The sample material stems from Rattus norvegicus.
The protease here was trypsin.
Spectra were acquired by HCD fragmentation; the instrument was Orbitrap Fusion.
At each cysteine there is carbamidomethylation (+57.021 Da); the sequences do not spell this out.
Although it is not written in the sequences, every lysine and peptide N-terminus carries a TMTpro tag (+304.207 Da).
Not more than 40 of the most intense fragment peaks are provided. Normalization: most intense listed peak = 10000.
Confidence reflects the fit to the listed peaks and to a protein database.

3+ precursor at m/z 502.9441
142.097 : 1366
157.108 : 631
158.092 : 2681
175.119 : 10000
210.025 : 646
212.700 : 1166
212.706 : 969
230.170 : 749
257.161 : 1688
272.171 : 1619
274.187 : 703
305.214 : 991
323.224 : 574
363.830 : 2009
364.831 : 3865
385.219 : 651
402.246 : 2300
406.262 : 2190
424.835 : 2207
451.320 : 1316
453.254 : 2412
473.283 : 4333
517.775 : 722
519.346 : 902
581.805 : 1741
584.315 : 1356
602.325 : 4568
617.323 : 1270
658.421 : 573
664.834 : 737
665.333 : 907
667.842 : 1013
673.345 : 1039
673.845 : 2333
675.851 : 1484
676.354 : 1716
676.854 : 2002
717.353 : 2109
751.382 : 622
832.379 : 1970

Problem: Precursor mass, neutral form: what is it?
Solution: The value is 1505.810 Da, the product of (m/z − 1.00728) and 3.

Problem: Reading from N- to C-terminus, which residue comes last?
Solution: Arginine (R).

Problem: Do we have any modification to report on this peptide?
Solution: No reportable modification.

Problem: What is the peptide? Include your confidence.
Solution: {"TLRDDEAGAVR": 0.99}

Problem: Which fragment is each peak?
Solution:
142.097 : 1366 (?)
157.108 : 631 (y1-H2O)
158.092 : 2681 (y1-NH3)
175.119 : 10000 (y1)
210.025 : 646 (?)
212.700 : 1166 (?)
212.706 : 969 (?)
230.170 : 749 (?)
257.161 : 1688 (y2-NH3)
272.171 : 1619 (?)
274.187 : 703 (y2)
305.214 : 991 (intact tag)
323.224 : 574 (?)
363.830 : 2009 (?)
364.831 : 3865 (?)
385.219 : 651 (y4-NH3)
402.246 : 2300 (y4)
406.262 : 2190 (b1)
424.835 : 2207 (?)
451.320 : 1316 (?)
453.254 : 2412 (b5²⁺)
473.283 : 4333 (y5)
517.775 : 722 (b6²⁺)
519.346 : 902 (b2)
581.805 : 1741 (b8²⁺)
584.315 : 1356 (y6-H2O)
602.325 : 4568 (y6)
617.323 : 1270 (b9²⁺)
658.421 : 573 (b3-NH3)
664.834 : 737 (?)
665.333 : 907 (?)
667.842 : 1013 (?)
673.345 : 1039 (?)
673.845 : 2333 (?)
675.851 : 1484 (?)
676.354 : 1716 (?)
676.854 : 2002 (?)
717.353 : 2109 (y7)
751.382 : 622 (?)
832.379 : 1970 (y8)

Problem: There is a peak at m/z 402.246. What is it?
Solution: That's y4 at m/z 402.246, in other words the last 4 residues (GAVR), charge 1+.

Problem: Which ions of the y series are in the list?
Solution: y1, y2, y4, y5, y6, y7 and y8.